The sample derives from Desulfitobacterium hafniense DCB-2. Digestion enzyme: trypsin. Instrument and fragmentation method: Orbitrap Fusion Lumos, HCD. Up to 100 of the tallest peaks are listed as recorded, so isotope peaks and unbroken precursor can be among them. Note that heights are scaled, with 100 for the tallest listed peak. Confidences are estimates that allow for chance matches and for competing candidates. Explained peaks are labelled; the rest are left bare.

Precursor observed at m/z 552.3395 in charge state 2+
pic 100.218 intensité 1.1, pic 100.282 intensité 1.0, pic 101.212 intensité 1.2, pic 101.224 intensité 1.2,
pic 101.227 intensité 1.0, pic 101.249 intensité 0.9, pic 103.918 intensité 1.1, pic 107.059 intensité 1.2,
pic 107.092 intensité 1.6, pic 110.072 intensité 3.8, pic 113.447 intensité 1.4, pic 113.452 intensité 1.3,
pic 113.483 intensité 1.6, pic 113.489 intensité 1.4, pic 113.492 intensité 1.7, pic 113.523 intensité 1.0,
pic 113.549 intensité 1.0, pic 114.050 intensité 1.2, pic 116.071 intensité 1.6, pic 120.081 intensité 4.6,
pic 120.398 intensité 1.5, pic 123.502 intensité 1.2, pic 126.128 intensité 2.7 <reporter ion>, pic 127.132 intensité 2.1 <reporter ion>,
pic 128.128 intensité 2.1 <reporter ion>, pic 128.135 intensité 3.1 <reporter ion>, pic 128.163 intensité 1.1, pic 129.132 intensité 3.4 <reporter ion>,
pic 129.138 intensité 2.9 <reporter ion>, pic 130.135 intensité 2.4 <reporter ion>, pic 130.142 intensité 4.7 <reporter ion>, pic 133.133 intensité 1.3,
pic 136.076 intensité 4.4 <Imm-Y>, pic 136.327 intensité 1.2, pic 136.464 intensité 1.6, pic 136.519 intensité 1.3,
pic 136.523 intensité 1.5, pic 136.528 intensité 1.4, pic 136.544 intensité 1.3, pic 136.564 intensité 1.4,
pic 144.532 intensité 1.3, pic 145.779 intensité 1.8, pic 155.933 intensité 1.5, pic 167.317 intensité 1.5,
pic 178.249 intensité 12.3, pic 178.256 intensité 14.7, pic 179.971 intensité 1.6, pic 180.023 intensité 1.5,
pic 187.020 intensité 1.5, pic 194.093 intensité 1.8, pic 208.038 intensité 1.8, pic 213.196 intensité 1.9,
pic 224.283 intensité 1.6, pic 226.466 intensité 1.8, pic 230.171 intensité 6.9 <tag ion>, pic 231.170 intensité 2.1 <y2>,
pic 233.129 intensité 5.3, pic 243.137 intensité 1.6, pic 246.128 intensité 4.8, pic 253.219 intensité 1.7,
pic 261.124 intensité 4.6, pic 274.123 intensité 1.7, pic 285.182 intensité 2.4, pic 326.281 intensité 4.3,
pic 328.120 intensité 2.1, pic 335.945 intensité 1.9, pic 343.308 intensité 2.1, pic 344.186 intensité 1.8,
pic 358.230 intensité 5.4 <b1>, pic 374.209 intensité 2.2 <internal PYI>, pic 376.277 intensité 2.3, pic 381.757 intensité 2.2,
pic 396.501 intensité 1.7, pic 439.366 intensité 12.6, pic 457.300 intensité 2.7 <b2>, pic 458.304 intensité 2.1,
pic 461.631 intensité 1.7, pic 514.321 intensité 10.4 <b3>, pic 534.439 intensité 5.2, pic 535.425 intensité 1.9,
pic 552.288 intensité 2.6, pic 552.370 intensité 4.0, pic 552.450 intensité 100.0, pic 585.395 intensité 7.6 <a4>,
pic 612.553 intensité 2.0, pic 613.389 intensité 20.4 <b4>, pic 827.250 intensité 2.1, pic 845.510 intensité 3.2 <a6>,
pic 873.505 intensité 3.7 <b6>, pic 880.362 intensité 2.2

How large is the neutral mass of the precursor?
1102.664 Da, the result of (m/z minus 1.00728) times 2.

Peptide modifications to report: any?
Yes, this peptide carries a TMT 6/10/11-plex tag on the N-terminus.

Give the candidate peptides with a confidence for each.
1. (tmt)-QVGVPYIV 90%

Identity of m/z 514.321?
The m/z 514.321 peak is b3, meaning the first 3 residues (QVG), charge 1+.

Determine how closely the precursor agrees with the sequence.
Using the theoretical m/z of 552.3367, one obtains an error of +5.0 ppm.